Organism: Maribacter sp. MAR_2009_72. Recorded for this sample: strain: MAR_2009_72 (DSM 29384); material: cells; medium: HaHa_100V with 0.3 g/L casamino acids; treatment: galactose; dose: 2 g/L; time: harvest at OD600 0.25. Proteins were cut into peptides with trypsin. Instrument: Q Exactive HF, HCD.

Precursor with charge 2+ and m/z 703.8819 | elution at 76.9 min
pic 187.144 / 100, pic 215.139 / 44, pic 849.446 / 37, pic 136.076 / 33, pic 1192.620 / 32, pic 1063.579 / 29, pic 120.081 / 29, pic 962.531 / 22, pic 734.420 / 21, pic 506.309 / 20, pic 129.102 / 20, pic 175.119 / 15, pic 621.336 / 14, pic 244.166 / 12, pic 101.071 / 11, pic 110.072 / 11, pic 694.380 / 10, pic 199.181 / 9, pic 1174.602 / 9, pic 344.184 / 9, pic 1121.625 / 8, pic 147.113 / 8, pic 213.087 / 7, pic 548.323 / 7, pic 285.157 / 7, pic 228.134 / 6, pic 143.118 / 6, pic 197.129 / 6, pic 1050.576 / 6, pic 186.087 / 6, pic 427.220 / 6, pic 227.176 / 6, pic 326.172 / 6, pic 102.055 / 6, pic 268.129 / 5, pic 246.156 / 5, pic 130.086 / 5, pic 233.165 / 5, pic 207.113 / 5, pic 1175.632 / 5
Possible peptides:
1. TLETLDLDFLAR: confident
Modifications: none | Monoisotopic mass: 1405.7453 Da | Error: +2.8 ppm
Fragment ions: 102.055 [imm. E], 120.081 [imm. F], 175.119 [y1], 187.144 [a2], 197.129 [b2-H2O], 215.139 [b2], 246.156 [y2], 326.172 [b3-H2O], 344.184 [b3], 427.220 [b4-H2O], 506.309 [y4], 621.336 [y5], 734.420 [y6], 849.446 [y7], 962.531 [y8], 1063.579 [y9], 1174.602 [y10-H2O], 1192.620 [y10]